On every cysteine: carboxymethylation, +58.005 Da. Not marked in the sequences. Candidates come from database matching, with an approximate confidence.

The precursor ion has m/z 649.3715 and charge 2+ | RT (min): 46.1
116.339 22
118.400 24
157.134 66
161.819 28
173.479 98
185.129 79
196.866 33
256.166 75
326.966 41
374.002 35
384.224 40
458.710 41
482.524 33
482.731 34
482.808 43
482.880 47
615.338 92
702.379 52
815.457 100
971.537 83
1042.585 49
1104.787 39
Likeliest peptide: ALAAGVISPELEK, 99%
Modified residues: none | Calculated monoisotopic mass: 1296.7289 Da | Error: -0.4 ppm | Matched intensity: 55% | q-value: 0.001 | From protein: arginine--tRNA ligase (MEDL_59617, A0A8S3UQL3) | Protein positions: 34-46 | Taxon: Mytilus edulis | Observed mass: 1296.728 Da
Assigned peaks:
116.339 22 ?
118.400 24 ?
157.134 66 a2
161.819 28 ?
173.479 98 ?
185.129 79 b2
196.866 33 ?
256.166 75 b3
326.966 41 ?
374.002 35 ?
384.224 40 b5
458.710 41 ?
482.524 33 ?
482.731 34 ?
482.808 43 ?
482.880 47 ?
615.338 92 y5
702.379 52 y6
815.457 100 y7
971.537 83 y9
1042.585 49 y10
1104.787 39 ?

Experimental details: The sample under study is from Mytilus edulis. Peptides were generated by digestion with trypsin. What were the spectra measured on? Orbitrap Fusion.